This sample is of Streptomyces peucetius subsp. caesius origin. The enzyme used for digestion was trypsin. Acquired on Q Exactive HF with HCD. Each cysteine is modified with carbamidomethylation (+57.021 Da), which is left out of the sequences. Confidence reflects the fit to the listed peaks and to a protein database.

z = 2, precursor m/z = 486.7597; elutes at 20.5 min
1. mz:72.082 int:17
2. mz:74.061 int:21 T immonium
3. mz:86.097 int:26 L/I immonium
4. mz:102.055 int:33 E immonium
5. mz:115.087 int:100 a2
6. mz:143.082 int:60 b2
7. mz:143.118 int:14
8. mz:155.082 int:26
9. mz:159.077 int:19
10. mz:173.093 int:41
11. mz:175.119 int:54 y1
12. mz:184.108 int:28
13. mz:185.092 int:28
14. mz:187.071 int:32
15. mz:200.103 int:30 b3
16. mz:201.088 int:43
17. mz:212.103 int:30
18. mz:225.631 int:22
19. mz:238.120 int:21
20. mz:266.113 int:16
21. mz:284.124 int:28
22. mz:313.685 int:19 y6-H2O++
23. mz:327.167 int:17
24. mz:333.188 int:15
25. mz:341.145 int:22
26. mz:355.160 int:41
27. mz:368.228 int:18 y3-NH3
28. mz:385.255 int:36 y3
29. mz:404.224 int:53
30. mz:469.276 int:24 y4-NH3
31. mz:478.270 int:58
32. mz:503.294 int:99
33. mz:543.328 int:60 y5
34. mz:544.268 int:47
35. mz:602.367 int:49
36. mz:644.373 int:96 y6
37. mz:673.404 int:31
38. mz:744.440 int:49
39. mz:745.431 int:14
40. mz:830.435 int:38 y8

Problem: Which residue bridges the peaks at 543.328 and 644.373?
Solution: Gap: 101.045 | Match: threonine (T) | Residue mass: 101.048

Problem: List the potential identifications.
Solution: AAGETGTPIR (99%)
Probably co-isolated: QTAAVVATGR, charge 2, m/z 487.28; its peaks: 333.188 y3, 404.224 y4, 503.294 y5, 744.440 y8